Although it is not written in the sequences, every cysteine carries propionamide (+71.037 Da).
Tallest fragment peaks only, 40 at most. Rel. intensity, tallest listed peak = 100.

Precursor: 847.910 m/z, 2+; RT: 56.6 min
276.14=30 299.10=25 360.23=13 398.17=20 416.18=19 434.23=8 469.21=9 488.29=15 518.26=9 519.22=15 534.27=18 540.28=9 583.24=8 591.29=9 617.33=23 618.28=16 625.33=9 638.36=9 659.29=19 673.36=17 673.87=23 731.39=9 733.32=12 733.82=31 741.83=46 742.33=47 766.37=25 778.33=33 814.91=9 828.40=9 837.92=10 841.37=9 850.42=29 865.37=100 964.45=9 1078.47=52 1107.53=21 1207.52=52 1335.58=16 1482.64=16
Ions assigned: 534.27 -> y4 | 778.33 -> y6 +DE | 865.37 -> y7 +S | 964.45 -> y8 +V | 1078.47 -> y9 +N | 1207.52 -> y10 +E | 1335.58 -> y11 +Q | 1482.64 -> y12 +F | 741.83 -> y12^2 | 360.23 -> b3 +VIF | 488.29 -> b4 +Q | 617.33 -> b5 +E | 731.39 -> b6 +N | 659.29 -> y11-18^2 | 733.32 -> y12-17^2 | 416.18 -> internal NVSD | 518.26 -> internal IFQE | 519.22 -> internal FQEN | 742.33 -> y12^2 13C
Match: VIFQENVSDENSWK
Certainty: 99%
Calculated mass: 1693.7948 Da; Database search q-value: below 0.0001; Source protein: Nuclear factor of activated T-cells 5 (NFAT5, O94916); Location: 476-489; Measured neutral mass: 1693.805 Da

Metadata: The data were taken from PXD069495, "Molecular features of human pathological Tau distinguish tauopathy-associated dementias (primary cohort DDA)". Species of origin: Homo sapiens. Sample conditions: material: cerebral cortex; clinical group: Alzheimer disease; extract: sarkosyl-insoluble fraction. Proteins were cut into peptides with trypsin. Measured on timsTOF Pro.